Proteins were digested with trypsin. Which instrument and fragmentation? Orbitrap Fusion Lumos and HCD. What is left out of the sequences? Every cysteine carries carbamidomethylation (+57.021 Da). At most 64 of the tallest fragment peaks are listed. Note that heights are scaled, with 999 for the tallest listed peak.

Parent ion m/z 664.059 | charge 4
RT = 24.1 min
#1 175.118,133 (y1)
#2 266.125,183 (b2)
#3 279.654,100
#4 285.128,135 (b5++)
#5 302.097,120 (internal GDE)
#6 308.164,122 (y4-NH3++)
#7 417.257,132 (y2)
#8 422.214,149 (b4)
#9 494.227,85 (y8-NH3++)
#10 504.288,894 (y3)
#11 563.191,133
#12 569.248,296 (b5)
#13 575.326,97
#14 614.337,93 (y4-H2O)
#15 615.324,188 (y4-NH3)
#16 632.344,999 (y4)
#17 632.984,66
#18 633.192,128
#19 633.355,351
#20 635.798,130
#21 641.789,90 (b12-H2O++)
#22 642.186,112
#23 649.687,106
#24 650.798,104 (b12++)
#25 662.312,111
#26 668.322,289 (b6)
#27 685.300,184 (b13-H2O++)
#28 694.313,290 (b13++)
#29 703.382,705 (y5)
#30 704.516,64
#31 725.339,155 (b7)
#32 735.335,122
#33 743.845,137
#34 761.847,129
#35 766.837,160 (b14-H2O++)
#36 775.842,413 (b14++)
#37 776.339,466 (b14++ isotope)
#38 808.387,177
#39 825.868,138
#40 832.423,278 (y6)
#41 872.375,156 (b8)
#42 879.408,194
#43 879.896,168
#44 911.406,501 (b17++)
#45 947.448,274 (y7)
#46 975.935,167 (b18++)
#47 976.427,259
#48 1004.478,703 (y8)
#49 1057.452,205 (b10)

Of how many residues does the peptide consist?
23 residues in total.

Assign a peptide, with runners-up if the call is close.
* HQGVM[Oxidation]VGM[Oxidation]GQKDSYVGDEAQSK[GG]R: very high

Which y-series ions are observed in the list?
y1, y2, y3, y4, y5, y6, y7 and y8.

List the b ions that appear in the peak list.
b2, b4, b5, b6, b7, b8, b10, b12, b13, b14, b17 and b18.